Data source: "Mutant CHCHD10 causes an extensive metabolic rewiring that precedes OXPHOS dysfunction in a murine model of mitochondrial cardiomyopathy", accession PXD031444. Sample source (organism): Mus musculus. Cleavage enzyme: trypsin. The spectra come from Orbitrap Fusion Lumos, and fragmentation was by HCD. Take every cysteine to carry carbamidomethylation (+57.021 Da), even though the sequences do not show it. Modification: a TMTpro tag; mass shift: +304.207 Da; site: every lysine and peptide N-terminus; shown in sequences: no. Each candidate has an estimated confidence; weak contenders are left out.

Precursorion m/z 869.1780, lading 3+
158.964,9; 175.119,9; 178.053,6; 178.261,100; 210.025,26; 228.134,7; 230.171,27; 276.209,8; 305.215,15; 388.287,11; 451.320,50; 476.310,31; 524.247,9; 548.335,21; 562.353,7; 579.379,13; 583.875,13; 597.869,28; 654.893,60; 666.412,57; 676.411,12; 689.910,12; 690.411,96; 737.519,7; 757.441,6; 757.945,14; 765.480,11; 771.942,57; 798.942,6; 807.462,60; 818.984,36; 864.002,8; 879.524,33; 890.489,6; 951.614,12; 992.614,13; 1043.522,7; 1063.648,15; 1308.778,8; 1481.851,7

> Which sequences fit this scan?
KVDGSVNAYAINVSQK (very high)

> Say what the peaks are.
451.32 → y1
579.38 → y2
666.41 → y3
765.48 → y4
879.52 → y5
992.61 → y6
1063.65 → y7
737.52 → b1
951.61 → b3
476.31 → b3++
548.34 → b5++
597.87 → b6++
1308.78 → b7
654.89 → b7++
690.41 → b8++
771.94 → b9++
807.46 → b10++
864.00 → b11++
562.35 → y2-NH3
798.94 → b10-NH3++
228.13 → internal-IN
305.22 → whole tag

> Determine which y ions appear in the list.
y1, y2, y3, y4, y5, y6 and y7.

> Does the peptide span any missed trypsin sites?
Missed cleavage count: 1; located after K1.

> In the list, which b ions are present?
b1, b3, b5, b6, b7, b8, b9, b10 and b11.